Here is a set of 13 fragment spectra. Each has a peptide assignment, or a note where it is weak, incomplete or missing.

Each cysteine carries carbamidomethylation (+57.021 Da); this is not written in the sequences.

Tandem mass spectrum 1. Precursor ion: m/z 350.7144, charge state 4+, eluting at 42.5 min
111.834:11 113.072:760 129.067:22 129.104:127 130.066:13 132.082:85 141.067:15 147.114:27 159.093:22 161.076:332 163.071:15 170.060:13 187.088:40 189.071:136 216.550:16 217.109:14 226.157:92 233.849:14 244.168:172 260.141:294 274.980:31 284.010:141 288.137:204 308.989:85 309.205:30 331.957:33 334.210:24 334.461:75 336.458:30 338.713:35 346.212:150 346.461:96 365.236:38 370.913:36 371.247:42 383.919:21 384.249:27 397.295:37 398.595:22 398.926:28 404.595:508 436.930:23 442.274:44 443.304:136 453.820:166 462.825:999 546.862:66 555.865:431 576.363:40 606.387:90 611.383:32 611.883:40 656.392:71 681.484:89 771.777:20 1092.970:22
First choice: GMTWLRVIAKPK
Est. probability: 99%
Taxon: Homo sapiens
Identified fragments:
y8(2+)	462.825
y10(3+)	404.595
y9(2+)	555.865
a2	161.076
internal TW-CO	260.141
internal TW	288.137
y2	244.168
p-H2O(4+)	346.212
b2	189.071
y4	443.304
y1-H2O	129.104
p-NH3(4+)	346.461
y2-H2O	226.157
y10(2+)	606.387
y9(3+) 13C	371.247
y9(3+)	370.913
y11(4+)	336.458
y1	147.114
imm. W	159.093

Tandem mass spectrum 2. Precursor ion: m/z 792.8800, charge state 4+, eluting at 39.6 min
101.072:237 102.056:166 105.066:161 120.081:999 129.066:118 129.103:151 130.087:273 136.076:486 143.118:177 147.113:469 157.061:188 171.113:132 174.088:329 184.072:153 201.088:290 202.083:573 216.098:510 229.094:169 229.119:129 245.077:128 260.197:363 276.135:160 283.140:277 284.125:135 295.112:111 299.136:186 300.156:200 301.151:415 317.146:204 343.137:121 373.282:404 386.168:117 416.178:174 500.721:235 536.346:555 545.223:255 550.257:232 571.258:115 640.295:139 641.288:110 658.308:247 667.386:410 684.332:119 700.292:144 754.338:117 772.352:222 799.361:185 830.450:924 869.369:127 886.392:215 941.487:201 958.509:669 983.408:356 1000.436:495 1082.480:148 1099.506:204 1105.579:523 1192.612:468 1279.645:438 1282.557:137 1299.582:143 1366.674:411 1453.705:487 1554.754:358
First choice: NSVDELNNNVEAVSQTSSSSFQYMYLLK selected as M+1
Est. probability: 90%
Taxon: Homo sapiens
Identified fragments:
imm. F	120.081
y6	830.450
y7	958.509
b2	202.083
y4	536.346
y8	1105.579
internal SQ	216.098
b9	1000.436
y12	1453.705
imm. Y	136.076
y1	147.113
y9	1192.612
y10	1279.645
b3	301.151
y11	1366.674
y5	667.386
y3	373.282
y2	260.197
y13	1554.754
b9-NH3	983.408
a2	174.088
internal EA	201.088
b3-H2O	283.140
y1-NH3	130.087
b5	545.223
b6	658.308
imm. Q	101.072
b7	772.352
b8	886.392
b10	1099.506
internal SQT	317.146
y7-NH3	941.487
internal VEA	300.156
internal SQT-H2O	299.136
internal AV-CO	143.118
b4	416.178
internal NN	229.094
imm. E	102.056
internal FQ	276.135
b2-H2O	184.072
y1-H2O	129.103
b10-NH3	1082.480
b12	1299.582
b6-H2O	640.295
b12-NH3	1282.557
b3-NH3	284.125
internal AV	171.113
internal VE	229.119
internal DE	245.077
b8-NH3	869.369
internal NNN	343.137
b7-H2O	754.338
internal YMYL	571.258
internal YM	295.112

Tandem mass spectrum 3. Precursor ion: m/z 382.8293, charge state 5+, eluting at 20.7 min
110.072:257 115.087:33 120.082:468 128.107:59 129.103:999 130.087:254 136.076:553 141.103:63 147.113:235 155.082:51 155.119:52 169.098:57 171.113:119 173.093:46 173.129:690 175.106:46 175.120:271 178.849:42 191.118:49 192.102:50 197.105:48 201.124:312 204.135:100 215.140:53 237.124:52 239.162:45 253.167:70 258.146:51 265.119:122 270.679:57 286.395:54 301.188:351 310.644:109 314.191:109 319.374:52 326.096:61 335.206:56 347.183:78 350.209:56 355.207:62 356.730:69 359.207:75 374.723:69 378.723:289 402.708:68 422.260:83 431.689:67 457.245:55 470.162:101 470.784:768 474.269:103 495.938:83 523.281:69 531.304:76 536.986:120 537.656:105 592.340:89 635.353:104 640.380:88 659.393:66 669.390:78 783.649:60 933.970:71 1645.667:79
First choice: TVTPAKAVTTPGKKGATPGK
Est. probability: 90%
Taxon: Homo sapiens
Identified fragments:
y1-H2O	129.103
y10(2+)	470.784
a2	173.129
y3	301.188
b2	201.124
y1-NH3	130.087
y1	147.113
y17(3+)	536.986
y10(3+)	314.191
y2	204.135
y7-H2O	640.380
y9(2+)	422.260
b7	669.390

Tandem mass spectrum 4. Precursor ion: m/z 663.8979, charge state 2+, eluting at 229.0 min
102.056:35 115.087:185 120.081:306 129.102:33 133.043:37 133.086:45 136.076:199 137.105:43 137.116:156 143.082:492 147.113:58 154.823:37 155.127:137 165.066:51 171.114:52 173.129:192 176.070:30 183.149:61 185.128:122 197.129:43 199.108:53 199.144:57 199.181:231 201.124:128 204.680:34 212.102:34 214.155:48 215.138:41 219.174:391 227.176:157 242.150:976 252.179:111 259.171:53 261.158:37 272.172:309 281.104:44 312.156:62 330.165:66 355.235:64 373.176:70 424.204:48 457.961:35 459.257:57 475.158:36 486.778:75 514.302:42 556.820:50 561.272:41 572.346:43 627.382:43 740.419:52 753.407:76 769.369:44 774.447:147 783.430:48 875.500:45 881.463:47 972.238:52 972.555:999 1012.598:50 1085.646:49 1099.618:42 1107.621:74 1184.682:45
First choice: (+43.01)-VVLPTFILEPR
Est. probability: 99%
Taxon: Homo sapiens
Identified fragments:
y8	972.555
b2	242.150
b1	143.082
y2	272.172
imm. F	120.081
internal IL-CO	199.181
a1	115.087
internal IL	227.176
y6	774.447
y8(2+)	486.778
b3	355.235
internal PT	199.108
internal PT-CO	171.114
y9	1085.646
a2	214.155
y7	875.500
internal PTFIL	572.346
y5	627.382
y4	514.302
internal FI	261.158
imm. E	102.056

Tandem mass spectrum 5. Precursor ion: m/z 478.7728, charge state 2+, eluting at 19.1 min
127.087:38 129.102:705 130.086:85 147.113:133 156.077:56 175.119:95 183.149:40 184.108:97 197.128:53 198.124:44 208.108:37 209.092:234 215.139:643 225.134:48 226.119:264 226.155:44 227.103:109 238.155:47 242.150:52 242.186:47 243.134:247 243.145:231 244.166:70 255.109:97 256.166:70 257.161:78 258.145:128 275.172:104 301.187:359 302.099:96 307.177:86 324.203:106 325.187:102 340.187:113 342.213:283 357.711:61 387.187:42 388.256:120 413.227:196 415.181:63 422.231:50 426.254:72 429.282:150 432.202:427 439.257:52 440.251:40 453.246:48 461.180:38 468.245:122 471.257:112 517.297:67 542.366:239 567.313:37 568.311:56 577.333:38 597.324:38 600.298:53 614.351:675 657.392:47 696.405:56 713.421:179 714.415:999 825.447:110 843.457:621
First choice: IEGDLKGPK
Est. probability: 50%
Could also be: LEGDLKGPK [50%]
Mass alone cannot separate the I and L versions.
Identified fragments, assuming the first:
y7	714.415
y1-H2O	129.102
a2	215.139
y8	843.457
y3	301.187
b2	243.134
y5	542.366
y8-H2O(2+)	413.227
y4	429.282
y1	147.113
y8-H2O	825.447
internal EGD	302.099
y1-NH3	130.086
y2	244.166
b4	415.181
y7(2+)	357.711
y7-H2O	696.405
y8(2+)	422.231
y6	657.392
internal LK	242.186
y2-H2O	226.155
a4	387.187

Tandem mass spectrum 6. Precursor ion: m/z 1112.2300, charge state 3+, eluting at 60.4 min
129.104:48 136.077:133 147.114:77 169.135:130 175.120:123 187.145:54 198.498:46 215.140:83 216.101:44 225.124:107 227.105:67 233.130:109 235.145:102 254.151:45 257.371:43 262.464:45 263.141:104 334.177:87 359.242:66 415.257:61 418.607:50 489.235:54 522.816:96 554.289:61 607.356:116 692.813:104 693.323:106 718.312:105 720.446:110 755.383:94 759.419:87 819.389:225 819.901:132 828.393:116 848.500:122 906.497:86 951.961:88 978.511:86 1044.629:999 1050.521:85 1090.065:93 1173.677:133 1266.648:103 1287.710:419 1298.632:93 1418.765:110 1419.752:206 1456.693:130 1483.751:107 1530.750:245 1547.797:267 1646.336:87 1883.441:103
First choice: (+43.01)-LSQTSNVDKEEEAVTIEMNEPVQLTFALR
Est. probability: 90%
Taxon: Homo sapiens
Identified fragments:
y9	1044.629
y11	1287.710
y13	1547.797
y13-NH3	1530.750
y10	1173.677
y1	175.120
y7	848.500
y5	607.356
y12	1418.765
y6	720.446
b12-H2O(2+)	693.323
y9(2+)	522.816
b7-H2O	755.383
internal TI	215.140
internal EP	227.105
y3	359.242
internal TI-CO	187.145
a1	129.104
internal SQ	216.101

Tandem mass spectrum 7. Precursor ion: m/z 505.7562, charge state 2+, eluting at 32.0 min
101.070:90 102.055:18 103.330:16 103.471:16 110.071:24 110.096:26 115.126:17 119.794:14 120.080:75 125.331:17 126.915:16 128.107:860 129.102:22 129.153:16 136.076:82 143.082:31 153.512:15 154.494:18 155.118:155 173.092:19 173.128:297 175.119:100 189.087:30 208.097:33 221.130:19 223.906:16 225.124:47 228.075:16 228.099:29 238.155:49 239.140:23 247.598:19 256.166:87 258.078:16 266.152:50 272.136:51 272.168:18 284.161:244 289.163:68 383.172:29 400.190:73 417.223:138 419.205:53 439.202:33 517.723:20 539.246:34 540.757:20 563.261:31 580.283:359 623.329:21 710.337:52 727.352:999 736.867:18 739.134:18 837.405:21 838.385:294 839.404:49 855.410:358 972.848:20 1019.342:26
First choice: (+42.01)-LQFYQNR
Est. probability: 99%
Identified fragments:
y5	727.352
a1	128.107
y4	580.283
y6	855.410
y6-NH3	838.385
b2	284.161
y3	417.223
y1	175.119
imm. Q	101.070
a2	256.166
imm. Y	136.076
imm. F	120.080
y3-NH3	400.190
y2	289.163
y2-NH3	272.136
b2-H2O	266.152
y4-NH3	563.261

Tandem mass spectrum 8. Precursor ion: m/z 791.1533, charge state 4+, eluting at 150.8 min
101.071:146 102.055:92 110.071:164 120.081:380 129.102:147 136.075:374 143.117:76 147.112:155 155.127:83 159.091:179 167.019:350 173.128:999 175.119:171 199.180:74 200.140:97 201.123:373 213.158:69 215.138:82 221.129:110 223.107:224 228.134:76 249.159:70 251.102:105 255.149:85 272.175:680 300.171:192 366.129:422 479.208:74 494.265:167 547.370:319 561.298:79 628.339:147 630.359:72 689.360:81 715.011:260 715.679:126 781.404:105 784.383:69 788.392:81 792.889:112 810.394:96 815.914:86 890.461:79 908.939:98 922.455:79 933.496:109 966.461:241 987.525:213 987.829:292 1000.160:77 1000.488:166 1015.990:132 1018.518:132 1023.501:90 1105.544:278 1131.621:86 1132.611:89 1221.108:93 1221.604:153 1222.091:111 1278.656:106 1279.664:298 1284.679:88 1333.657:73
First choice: SLGNVIHPDVVVN(+0.98)GGQDQSKEPPYGADVLR
Est. probability: 80%
Could also be: SLGNVIHPDVVVNGGQDQ(+0.98)SKEPPYGADVLR [5%]
Localization is not certain.
Taxon: Homo sapiens
Identified fragments, assuming the first:
a2	173.128
imm. Y	136.075
b2	201.123
y28(3+)	987.829
y18(2+)	966.461
y9	987.525
y1	175.119
y9(2+)	494.265
imm. H	110.071
y23(2+) 13C	1221.604
imm. Q	101.071
y19(2+)	1015.990
b9	933.496
y17(2+)	908.939
y23(2+)	1221.108
imm. E	102.055
b20(2+)	1023.501
b11	1131.621
y8	890.461
y6	630.359

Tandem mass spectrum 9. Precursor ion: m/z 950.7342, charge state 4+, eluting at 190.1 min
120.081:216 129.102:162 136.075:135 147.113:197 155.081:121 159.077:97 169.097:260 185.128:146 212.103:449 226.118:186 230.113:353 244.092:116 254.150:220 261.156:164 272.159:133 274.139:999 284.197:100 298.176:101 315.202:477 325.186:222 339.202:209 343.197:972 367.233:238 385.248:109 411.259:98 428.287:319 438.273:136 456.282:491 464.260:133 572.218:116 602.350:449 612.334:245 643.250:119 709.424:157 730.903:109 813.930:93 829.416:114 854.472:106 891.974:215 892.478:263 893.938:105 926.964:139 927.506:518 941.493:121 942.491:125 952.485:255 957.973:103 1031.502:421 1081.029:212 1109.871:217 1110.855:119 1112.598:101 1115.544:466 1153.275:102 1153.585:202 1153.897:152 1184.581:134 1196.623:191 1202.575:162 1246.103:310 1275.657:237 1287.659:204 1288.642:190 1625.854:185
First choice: ASAILPGVLGSETLSNEVFQESEEEKQPEVPSSLAK
Est. probability: 90%
Taxon: Homo sapiens
Identified fragments:
b4	343.197
y9	927.506
b5	456.282
a4	315.202
y31(3+)	1115.544
y6	602.350
b3-H2O	212.103
y18(2+)	1031.502
b3	230.113
a5	428.287
y22(2+)	1246.103
internal LPGV	367.233
b4-H2O	325.186
internal PGV	254.150
imm. F	120.081
y19(2+)	1081.029
y1	147.113
internal QP	226.118
y1-H2O	129.102
y21(2+)	1202.575
b8	709.424
internal AI	185.128
b5-H2O	438.273
internal SAI	272.159
y9(2+)	464.260
internal PG	155.081
internal NE	244.092
y15(2+)	829.416
y16(2+)	893.938
y17(2+)	957.973
b2	159.077

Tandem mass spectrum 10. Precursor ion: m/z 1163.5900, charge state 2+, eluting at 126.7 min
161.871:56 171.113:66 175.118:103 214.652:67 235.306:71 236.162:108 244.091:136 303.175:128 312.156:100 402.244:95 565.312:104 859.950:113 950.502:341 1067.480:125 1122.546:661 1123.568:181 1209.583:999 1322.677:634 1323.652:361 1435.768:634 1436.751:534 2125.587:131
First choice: GLQDFDTLLLSGDGNTLYVGAR selected as M+1
Est. probability: 90%
Taxon: Homo sapiens
Identified fragments:
y12	1209.583
y11	1122.546
y13	1322.677
y14	1435.768
y9	950.502
internal QD	244.091
y3	303.175
y5	565.312
y1	175.118
y4	402.244
b2	171.113

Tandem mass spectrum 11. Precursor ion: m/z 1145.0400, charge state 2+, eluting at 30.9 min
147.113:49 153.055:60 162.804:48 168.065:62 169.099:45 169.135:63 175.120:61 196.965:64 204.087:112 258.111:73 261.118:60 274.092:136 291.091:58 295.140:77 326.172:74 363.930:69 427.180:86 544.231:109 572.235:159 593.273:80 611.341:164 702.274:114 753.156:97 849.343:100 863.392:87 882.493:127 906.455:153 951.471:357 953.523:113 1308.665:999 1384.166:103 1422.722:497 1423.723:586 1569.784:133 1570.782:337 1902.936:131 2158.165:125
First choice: EGNSPSFFNPEEAATVTSYLK selected as M+1
Est. probability: 85%
Taxon: Homo sapiens
Identified fragments:
y12	1308.665
y13 13C	1423.723
y13	1422.722
y14 13C	1570.782
y5	611.341
b6	572.235
y14	1569.784
y8	882.493
b7-NH3	702.274
y9	953.523
b8-NH3	849.343
internal PEEA	427.180
internal PSFFN	593.273
y1	147.113

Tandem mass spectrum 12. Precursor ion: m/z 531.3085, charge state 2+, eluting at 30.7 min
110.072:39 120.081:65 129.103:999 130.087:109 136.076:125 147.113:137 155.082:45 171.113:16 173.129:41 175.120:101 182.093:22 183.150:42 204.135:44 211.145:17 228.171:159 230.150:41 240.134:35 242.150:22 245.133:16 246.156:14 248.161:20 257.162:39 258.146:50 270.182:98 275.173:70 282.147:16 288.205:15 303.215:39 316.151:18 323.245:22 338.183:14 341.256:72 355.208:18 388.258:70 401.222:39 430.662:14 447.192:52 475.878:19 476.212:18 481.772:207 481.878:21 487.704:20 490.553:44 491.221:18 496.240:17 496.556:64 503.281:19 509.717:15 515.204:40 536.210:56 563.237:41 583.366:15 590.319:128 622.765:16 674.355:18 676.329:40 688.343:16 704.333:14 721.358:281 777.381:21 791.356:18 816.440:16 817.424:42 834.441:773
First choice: VKLMSDLQK
Est. probability: 99%
Taxon: Homo sapiens
Identified fragments:
y1-H2O	129.103
y7	834.441
y6	721.358
y8(2+)	481.772
b2	228.171
y1	147.113
y5	590.319
y1-NH3	130.087
b3	341.256
y2	275.173
y3	388.258
internal LMSD	447.192
y2-NH3	258.146
y2-H2O	257.162
b3-H2O	323.245
internal LQ	242.150
y4	503.281
b6	674.355
internal SDL	316.151
b2-NH3	211.145
internal LM	245.133
y6-NH3	704.333

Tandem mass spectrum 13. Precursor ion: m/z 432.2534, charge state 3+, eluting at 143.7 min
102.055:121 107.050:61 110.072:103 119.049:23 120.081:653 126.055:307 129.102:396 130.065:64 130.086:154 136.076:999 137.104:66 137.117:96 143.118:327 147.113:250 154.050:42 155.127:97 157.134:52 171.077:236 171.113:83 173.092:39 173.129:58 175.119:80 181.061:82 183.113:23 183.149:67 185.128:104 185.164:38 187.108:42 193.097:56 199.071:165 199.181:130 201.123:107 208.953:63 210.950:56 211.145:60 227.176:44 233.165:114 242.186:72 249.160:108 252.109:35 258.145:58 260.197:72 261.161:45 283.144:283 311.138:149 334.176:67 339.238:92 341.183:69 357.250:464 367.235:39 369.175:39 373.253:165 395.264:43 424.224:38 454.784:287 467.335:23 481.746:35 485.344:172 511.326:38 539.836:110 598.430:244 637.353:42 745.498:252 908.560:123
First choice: Q(+0.98)SGLYFIKPLK
Est. probability: 99%
Taxon: Homo sapiens
Identified fragments:
imm. Y	136.076
imm. F	120.081
y3	357.250
y1-H2O	129.102
internal GL-CO	143.118
y7(2+)	454.784
internal YF-CO	283.144
y6	745.498
y1	147.113
y5	598.430
y4	485.344
y6(2+)	373.253
b2-H2O	199.071
y1-NH3	130.086
internal YF	311.138
y7	908.560
a1	102.055
internal FI-CO	233.165
y9(2+)	539.836
y3-H2O	339.238
internal GL	171.113
y2	260.197
y2-H2O	242.186
internal PL-CO	183.149
internal GLY	334.176
internal PL	211.145
internal SGL	258.145
internal FI	261.161
b4-H2O	369.175
y8(2+)	511.326
internal LYF	424.224
y4-H2O	467.335

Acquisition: Organism: Homo sapiens. Proteins were proteolysed with trypsin. Fragment ions were generated by HCD.